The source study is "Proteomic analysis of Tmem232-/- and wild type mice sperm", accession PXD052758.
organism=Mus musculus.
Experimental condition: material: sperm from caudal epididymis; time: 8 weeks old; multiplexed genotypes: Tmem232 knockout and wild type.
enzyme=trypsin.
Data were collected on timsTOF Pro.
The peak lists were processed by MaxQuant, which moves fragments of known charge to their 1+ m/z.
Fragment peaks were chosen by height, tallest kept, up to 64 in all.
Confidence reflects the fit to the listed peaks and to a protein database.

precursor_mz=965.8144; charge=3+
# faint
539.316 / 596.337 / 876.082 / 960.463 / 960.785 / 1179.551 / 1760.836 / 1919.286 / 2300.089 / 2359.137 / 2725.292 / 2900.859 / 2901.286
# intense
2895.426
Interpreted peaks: none made
Likeliest peptide: unidentified